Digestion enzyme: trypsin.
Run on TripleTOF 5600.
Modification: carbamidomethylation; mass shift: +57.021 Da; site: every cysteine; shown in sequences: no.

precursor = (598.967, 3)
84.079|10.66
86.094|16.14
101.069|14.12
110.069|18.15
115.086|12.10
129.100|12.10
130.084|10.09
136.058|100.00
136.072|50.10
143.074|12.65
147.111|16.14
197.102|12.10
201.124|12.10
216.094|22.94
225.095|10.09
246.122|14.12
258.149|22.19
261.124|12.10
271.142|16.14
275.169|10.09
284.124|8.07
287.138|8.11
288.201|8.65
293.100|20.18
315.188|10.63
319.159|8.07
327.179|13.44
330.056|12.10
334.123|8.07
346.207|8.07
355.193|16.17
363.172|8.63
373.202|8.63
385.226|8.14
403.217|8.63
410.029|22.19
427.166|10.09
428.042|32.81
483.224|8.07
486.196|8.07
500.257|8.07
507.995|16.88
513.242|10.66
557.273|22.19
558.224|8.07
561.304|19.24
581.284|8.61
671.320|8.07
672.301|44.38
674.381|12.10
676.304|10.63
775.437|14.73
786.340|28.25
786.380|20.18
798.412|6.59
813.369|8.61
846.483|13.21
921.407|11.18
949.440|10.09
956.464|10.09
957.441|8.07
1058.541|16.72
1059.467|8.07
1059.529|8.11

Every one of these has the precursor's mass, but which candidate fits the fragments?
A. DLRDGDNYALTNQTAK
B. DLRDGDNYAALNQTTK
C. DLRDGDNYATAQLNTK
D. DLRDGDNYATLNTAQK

Option: D; peptide: DLRDGDNYATLNTAQK. Matched ions (b and y): 8 for A, 7 for B, 8 for C and 11 for D.

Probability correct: 99%
Peak labels: 672.301 [b6], 786.340 [b7], 258.149 [y2-17], 557.273 [b5], 561.304 [y5], 86.094 [L/I immonium], 147.111 [y1], 775.437 [y7], 846.483 [y8], 201.124 [a2], 674.381 [y6], 130.084 [y1-17], 275.169 [y2], 385.226 [b3], 287.138 [int. NTA], 346.207 [y3], 483.224 [b4-17], 500.257 [b4]